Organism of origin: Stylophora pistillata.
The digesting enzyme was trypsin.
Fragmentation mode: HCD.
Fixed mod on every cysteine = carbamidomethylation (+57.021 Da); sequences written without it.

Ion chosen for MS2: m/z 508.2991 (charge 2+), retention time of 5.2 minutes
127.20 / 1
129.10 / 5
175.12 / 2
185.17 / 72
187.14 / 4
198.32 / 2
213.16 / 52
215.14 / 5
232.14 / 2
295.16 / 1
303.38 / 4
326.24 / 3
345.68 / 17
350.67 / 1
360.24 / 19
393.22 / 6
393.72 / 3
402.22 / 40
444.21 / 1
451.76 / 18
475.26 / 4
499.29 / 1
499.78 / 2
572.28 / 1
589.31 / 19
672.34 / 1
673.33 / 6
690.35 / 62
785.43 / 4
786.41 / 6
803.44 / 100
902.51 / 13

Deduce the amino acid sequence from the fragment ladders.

From precursor m/z 508.2991 and charge 2+, the neutral mass comes to 1014.584 Da.

In the y series, reading runs from the C-terminus and begins at water plus a proton (19.018):
y1 175.12: +156.10 = R
y2 232.14: +57.02 = G
y3 360.24: +128.10 = K
y4 475.26: +115.02 = D
y5 589.31: +114.05 = N
y6 690.35: +101.04 = T
y7 803.44: +113.09 = L/I
y8 902.51: +99.07 = V
What is left from the last y ion to MH+: 113.08 = L/I

The b ladder begins at 1.007 (a proton) and is read from the N-terminus:
b2 213.16: +212.15 = a gap that could be L/I + V
b3 326.24: +113.08 = L/I

The matching peptide is IVITNDKGR; 1014.582 Da is its calculated mass. These steps cannot tell L from I.

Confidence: 0.99
Interpreted peaks:
y(1): 175.12
a(2): 185.17
int(IT-CO): 187.14
b(2): 213.16
int(IT): 215.14
y(2): 232.14
y(5)++: 295.16
b(3): 326.24
y(6)++: 345.68
y(3): 360.24
y(7)-H2O++: 393.22
y(7)++: 402.22
int(ITND): 444.21
y(8)++: 451.76
y(4): 475.26
parent-H2O++: 499.29
parent-NH3++: 499.78
y(5)-NH3: 572.28
y(5): 589.31
y(6)-H2O: 672.34
y(6)-NH3: 673.33
y(6): 690.35
y(7)-H2O: 785.43
y(7)-NH3: 786.41
y(7): 803.44
y(8): 902.51